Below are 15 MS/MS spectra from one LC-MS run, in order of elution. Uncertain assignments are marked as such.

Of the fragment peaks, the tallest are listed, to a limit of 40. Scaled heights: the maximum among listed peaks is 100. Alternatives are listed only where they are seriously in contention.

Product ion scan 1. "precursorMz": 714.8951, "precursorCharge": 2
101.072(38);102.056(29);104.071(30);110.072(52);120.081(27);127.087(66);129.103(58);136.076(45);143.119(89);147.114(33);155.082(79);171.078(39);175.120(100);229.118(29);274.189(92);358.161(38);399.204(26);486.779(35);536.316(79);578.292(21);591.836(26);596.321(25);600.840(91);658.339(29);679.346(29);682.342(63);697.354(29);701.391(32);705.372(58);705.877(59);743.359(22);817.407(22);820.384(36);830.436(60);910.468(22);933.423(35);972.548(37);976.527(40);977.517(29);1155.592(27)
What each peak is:
175.120: y1 +R
274.189: y2 +V
701.391: y6
830.436: y7 +E
972.548: y8 +K(+14.02)
486.779: y8 2+
536.316: y9 2+ +V
600.840: y10 2+ +E
658.339: y11 2+ +D
229.118: b2 +LD
358.161: b3 +E
1155.592: b10
578.292: b10 2+
591.836: y10-H2O 2+
705.877: p-H2O 2+
101.072: imm. Q
102.056: imm. E
What it could be:
1) LDEVK(+14.02)EQVAEVR [good]
Formula: C61H105N17O22
Calculated monoisotopic mass: 1427.7620 Da
Backbone bonds with an ion: 8 of 11
Protein match: Apolipoprotein E (APOE, P02649)
Neutral mass: 1427.776 Da

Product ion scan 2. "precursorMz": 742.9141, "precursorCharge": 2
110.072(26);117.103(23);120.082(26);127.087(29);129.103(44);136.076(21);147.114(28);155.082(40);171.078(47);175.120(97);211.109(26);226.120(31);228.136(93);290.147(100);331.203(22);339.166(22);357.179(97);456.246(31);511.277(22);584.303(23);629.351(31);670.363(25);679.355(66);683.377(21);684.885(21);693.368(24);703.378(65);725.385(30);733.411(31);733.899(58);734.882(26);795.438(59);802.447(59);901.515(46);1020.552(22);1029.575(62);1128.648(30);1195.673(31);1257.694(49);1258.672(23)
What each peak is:
175.120: y1 +R
290.147: y2 +D
703.378: y6
802.447: y7 +V
901.515: y8 +V
1029.575: y9 +Q
1128.648: y10 +V
1257.694: y11 +E
629.351: y11 2+
228.136: b2 +VQ
357.179: b3 +E
456.246: b4 +V
584.303: b5 +Q
683.377: b6 +V
1195.673: b11
211.109: b2-NH3
339.166: b3-H2O
733.899: p-H2O 2+
What it could be:
1) VQEVQVVGVK(+14.02)DDR [fair]
2) VQEVQVVGVKD(+14.02)DR [speculative]
The fragments leave the site open.
Protein match: Medium-chain acyl-CoA ligase ACSF2, mitochondrial (ACSF2, Q96CM8)
Neutral mass: 1483.814 Da

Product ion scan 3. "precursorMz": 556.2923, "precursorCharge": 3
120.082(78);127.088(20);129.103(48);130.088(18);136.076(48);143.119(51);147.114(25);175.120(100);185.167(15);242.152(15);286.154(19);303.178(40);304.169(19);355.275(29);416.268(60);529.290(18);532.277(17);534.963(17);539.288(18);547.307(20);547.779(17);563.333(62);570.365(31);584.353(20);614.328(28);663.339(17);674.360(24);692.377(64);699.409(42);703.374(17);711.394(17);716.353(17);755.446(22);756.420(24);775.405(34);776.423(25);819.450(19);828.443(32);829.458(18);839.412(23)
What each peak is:
175.120: y1 +R
303.178: y2 +Q
416.268: y3 +I
563.333: y4 +F
692.377: y5 +E
839.412: y6 +M(+15.99)
355.275: b3 +K(+14.02)LV
570.365: b5 +SQ
699.409: b6 +E
828.443: b7 +E
286.154: y2-NH3
674.360: y5-H2O
242.152: internal-IQ
120.082: imm. F
What it could be:
1) K(+14.02)LVSQEEM(+15.99)EFIQR [good]
Formula: C72H119N19O24S
Calculated monoisotopic mass: 1665.8396 Da
Backbone bonds with an ion: 9 of 12
Protein match: Alpha-ketoglutarate dehydrogenase component 4 (KGD4, P82909)
Neutral mass: 1665.855 Da

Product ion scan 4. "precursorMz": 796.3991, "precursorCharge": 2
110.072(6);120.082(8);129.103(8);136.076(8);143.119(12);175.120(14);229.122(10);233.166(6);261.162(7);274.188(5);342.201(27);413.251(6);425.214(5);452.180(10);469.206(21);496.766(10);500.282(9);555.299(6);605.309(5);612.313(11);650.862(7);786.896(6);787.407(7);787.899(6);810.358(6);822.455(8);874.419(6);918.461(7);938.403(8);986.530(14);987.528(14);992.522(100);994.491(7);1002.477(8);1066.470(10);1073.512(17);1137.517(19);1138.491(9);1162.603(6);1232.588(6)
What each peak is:
175.120: y1 +R
274.188: y2 +V
500.282: y4 +PE
810.358: y6 +M(+15.99)M(+31.99)
938.403: y7 +Q
1066.470: y8 +Q
1137.517: y9 +A
229.122: b2 +LD
342.201: b3 +L
1002.477: y8-CH4SO
1073.512: y9-CH4SO
1232.588: y10-H2O
What it could be:
1) LDLIAQQM(+15.99)M(+31.99)PEVR [good]
Formula: C66H114N18O23S2
Calculated monoisotopic mass: 1590.7746 Da
Backbone bonds with an ion: 9 of 12
Protein match: V-type proton ATPase subunit E 1 (ATP6V1E1, P36543)
Neutral mass: 1590.784 Da

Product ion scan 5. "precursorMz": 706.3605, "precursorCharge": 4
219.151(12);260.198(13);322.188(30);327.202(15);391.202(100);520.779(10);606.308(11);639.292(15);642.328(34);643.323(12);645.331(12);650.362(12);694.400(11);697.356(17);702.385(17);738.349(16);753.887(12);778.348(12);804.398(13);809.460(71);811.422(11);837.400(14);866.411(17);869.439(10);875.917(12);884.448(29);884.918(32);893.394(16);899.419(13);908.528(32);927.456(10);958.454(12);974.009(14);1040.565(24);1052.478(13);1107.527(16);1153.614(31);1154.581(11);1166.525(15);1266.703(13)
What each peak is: none made
What it could be: no peptide assigned
Neutral mass: 2821.413 Da

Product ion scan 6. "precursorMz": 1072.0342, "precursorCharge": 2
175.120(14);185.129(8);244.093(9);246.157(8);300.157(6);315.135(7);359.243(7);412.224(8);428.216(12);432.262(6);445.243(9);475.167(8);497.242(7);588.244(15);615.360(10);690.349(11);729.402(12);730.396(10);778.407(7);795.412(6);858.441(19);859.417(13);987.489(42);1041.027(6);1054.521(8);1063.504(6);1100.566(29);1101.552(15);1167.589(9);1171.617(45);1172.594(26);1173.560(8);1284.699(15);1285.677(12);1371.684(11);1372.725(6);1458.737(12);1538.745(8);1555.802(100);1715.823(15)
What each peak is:
175.120: y1 +R
246.157: y2 +A
359.243: y3 +L
615.360: y6 +ANA
729.402: y7 +N
858.441: y8 +E
987.489: y9 +Q(+0.98)
1100.566: y10 +I
1171.617: y11 +A
1284.699: y12 +L
1458.737: y14 +SS
1555.802: y15 +P
778.407: y15 2+
1715.823: y16 +C(+57.02)
185.129: b2 +IA
300.157: b3 +D
428.216: b4 +Q
588.244: b5 +C(+57.02)
1063.504: p-NH3 2+
244.093: internal-DQ
What it could be:
1) IADQC(+57.02)PSSLAIQ(+0.98)ENANALAR [fair]
2) IADQC(+57.02)PSSLAIQEN(+0.98)ANALAR [speculative]
The fragments leave the site open.
Protein match: Fructose-bisphosphate aldolase B (ALDOB, P05062)
Neutral mass: 2142.054 Da

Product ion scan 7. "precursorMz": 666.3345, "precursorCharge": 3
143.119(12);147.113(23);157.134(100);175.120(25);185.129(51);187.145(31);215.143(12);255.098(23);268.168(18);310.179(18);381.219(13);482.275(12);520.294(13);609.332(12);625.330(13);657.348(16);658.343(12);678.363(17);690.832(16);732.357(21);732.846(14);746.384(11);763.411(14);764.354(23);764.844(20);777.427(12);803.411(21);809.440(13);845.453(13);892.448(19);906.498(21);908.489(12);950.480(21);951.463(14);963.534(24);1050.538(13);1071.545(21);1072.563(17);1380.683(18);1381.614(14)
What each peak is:
147.113: y1 +K
310.179: y2 +Y
381.219: y3 +A
609.332: y5 +DI
803.411: y6 +H(+57.02)
950.480: y7 +F
1380.683: y11
690.832: y11 2+
764.354: y12 2+ +M(+15.99)
185.129: b2 +AI
157.134: a2
What it could be:
1) AIATLM(+15.99)SDEVFH(+57.02)DIAYK [fair]
Neutral mass: 1995.982 Da

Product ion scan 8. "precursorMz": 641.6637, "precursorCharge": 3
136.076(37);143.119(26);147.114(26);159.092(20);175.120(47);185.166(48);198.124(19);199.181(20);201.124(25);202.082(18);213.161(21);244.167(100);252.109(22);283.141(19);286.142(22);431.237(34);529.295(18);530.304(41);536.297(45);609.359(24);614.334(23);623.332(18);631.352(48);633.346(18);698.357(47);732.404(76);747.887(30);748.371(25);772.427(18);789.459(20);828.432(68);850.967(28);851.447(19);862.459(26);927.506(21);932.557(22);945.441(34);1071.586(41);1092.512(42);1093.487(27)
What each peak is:
175.120: y1 +R
431.237: y3 +QQ
530.304: y4 +V
631.352: y5 +T
732.404: y6 +T
945.441: b8
1092.512: b9 +F
614.334: y5-NH3
159.092: imm. W
What it could be:
1) DDSWLK(+14.02)GEFVTTVQQR [speculative]
2) DDSWLKGE(+14.02)FVTTVQQR [speculative]
3) D(+14.02)DSWLKGEFVTTVQQR [speculative]
4) DD(+14.02)SWLKGEFVTTVQQR [speculative]
The fragments leave the site open.
Neutral mass: 1921.969 Da

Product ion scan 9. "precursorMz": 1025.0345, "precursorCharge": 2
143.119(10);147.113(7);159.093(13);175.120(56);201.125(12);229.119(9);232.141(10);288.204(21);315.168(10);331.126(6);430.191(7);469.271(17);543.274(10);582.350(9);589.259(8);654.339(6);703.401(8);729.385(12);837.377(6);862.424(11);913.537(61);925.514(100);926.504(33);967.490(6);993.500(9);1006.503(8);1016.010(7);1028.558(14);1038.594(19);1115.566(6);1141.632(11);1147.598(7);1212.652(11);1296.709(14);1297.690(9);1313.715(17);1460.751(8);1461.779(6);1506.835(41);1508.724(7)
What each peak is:
147.113: y1 +K
703.401: y6
913.537: y8 +PL
1028.558: y9 +D
1141.632: y10 +L
1313.715: y12 +TA
967.490: y18 2+
229.119: b2 +DI
837.377: b8
1296.709: y12-NH3
201.125: a2
1016.010: p-H2O 2+
315.168: internal-GDK(+14.02)
What it could be:
1) DISSDAFTALDPLGDK(+14.02)EIK [tentative]
2) DISSDAFTALDPLGDKE(+14.02)IK [speculative]
3) DISSDAFTALDPLGD(+14.02)KEIK [speculative]
The fragments leave the site open.
Protein match: Disabled homolog 2 (DAB2, P98082)
Neutral mass: 2048.054 Da

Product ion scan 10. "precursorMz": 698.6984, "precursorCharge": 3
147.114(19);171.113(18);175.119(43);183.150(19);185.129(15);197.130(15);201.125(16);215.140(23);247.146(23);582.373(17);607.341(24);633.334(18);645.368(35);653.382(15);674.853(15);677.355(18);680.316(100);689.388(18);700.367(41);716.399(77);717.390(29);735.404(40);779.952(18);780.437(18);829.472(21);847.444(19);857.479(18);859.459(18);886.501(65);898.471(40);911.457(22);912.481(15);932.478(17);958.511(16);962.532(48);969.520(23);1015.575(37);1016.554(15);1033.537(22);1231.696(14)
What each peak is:
175.119: y1 +R
645.368: y5
716.399: y6 +A
829.472: y7 +L
886.501: y8 +G
1033.537: y9 +M(+15.99)
607.341: b5
735.404: b6 +Q
898.471: b7 +Y
717.390: b6-H2O
677.355: p-CH4SO 3+
What it could be:
1) TK(+14.02)YSLQYYM(+15.99)GLAEELVR [good]
Formula: C95H148N22O29S
Calculated monoisotopic mass: 2093.0503 Da
Backbone bonds with an ion: 9 of 16
Protein match: Pyruvate carboxylase, mitochondrial (PC, P11498)
Neutral mass: 2093.073 Da

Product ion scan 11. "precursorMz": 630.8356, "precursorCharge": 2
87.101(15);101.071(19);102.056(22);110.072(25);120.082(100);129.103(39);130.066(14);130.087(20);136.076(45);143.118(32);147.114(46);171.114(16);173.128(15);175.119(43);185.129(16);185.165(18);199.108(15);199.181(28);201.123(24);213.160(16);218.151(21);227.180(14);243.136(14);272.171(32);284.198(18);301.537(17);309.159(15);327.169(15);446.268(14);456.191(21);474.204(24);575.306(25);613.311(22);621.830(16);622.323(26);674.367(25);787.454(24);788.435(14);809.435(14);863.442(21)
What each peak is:
147.114: y1 +K
218.151: y2 +A
446.268: y4 +DI
575.306: y5 +E
674.367: y6 +V
787.454: y7 +L
199.108: b2 +(+27.99)-LG
327.169: b3 +Q
474.204: b4 +M(+15.99)
129.103: y1-H2O
130.087: y1-NH3
201.123: y2-NH3
309.159: b3-H2O
456.191: b4-H2O
171.114: a2
621.830: p-H2O 2+
622.323: p-NH3 2+
101.071: imm. Q
102.056: imm. E
What it could be:
1) (+27.99)-LGQM(+15.99)LVEDIAK [good]
Formula: C54H93N13O19S
Calculated monoisotopic mass: 1259.6431 Da
Backbone bonds with an ion: 8 of 10
Protein match: Glutathione hydrolase 5 proenzyme (GGT5, P36269)
Neutral mass: 1259.657 Da

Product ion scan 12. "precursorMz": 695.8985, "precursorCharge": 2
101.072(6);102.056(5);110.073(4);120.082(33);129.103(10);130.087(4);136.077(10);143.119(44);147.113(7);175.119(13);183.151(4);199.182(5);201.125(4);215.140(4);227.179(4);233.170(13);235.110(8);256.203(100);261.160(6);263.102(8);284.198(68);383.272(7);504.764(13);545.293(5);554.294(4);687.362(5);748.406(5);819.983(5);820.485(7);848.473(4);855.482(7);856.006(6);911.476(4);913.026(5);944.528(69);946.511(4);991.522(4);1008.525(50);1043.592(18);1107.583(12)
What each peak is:
175.119: y1 +R
748.406: y6
911.476: y7 +Y
1008.525: y8 +P
504.764: y8 2+
1107.583: y9 +V
554.294: y9 2+
284.198: b2 +(+57.02)-LL
383.272: b3 +V
944.528: y8-CH4SO
1043.592: y9-CH4SO
545.293: y9-H2O 2+
143.119: a1
256.203: a2
102.056: imm. E
136.077: imm. Y
What it could be:
1) (+57.02)-LLVPYLM(+15.99)EAIR [tentative]
Neutral mass: 1389.782 Da

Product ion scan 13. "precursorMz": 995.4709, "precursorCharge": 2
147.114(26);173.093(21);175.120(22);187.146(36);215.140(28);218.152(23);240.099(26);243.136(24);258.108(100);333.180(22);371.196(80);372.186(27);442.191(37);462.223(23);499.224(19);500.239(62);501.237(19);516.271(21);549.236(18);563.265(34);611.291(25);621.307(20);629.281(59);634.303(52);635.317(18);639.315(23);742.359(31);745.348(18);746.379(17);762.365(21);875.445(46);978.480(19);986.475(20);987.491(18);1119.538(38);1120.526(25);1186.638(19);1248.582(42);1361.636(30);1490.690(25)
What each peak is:
147.114: y1 +K
218.152: y2 +A
333.180: y3 +D
462.223: y4 +E
563.265: y5 +T
634.303: y6 +A
762.365: y7 +Q
875.445: y8 +L
1119.538: y10 +DE
1248.582: y11 +E
1361.636: y12 +L
1490.690: y13 +E
258.108: b2 +(+27.99)-TQ
371.196: b3 +L
500.239: b4 +E
629.281: b5 +E
742.359: b6 +L
745.348: y7-NH3
986.475: y9-H2O
240.099: b2-H2O
173.093: internal-AT
215.140: internal-LE-CO
243.136: internal-LE
What it could be:
1) (+27.99)-TQLEELEDELQATEDAK [good]
Formula: C82H132N20O37
Calculated monoisotopic mass: 1988.9062 Da
Backbone bonds with an ion: 14 of 16
Neutral mass: 1988.927 Da

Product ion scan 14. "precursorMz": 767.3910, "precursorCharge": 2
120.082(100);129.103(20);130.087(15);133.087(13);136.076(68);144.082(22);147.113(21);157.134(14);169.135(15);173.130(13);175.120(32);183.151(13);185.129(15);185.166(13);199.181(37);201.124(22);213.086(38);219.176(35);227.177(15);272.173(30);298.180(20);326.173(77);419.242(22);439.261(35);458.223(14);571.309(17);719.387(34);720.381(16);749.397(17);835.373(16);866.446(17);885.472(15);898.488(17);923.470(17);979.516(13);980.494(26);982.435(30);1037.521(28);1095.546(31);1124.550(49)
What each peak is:
147.113: y1 +K
835.373: y7
982.435: y8 +F
213.086: b2 +(+27.99)-SP
326.173: b3 +L
439.261: b4 +I
885.472: b8
129.103: y1-H2O
130.087: y1-NH3
298.180: a3
120.082: imm. F
What it could be:
1) (+27.99)-SPLIIFADC(+57.02)DLNK [good]
Formula: C68H108N16O22S
Calculated monoisotopic mass: 1532.7545 Da
Backbone bonds with an ion: 7 of 12
Protein match: Cytosolic 10-formyltetrahydrofolate dehydrogenase (ALDH1L1, O75891)
Neutral mass: 1532.767 Da

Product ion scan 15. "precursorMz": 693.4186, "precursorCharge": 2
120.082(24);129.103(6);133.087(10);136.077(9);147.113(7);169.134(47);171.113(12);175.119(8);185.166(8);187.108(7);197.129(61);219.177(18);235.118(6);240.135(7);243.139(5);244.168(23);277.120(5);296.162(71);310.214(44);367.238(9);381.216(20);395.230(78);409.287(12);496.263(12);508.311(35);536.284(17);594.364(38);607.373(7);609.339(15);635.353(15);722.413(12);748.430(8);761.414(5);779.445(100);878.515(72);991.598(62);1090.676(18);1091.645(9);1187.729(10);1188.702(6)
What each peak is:
147.113: y1 +K
244.168: y2 +P
609.339: y5 +LDH
722.413: y6 +L
779.445: y7 +G
878.515: y8 +V
991.598: y9 +L
1090.676: y10 +V
1187.729: y11 +P
594.364: y11 2+
296.162: b3 +(+27.99)-GIP
395.230: b4 +V
508.311: b5 +L
129.103: y1-H2O
381.216: y7-H2O 2+
171.113: a2
367.238: a4
169.134: internal-PV-CO
197.129: internal-PV
235.118: internal-HP
310.214: internal-IPV
What it could be:
1) (+27.99)-GIPVLVGLLDHPK [good]
Formula: C65H108N16O17
Calculated monoisotopic mass: 1384.8078 Da
Backbone bonds with an ion: 9 of 12
Protein match: Catenin delta-1 (CTNND1, O60716)
Neutral mass: 1384.823 Da

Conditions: The analysed material came from Homo sapiens. Conditions of this sample: material: kidney biopsy, formalin-fixed paraffin-embedded; clinical group: focal segmental glomerulosclerosis (children). The peptides come from proteins digested with trypsin. Data were collected with HCD fragmentation on Q Exactive HF.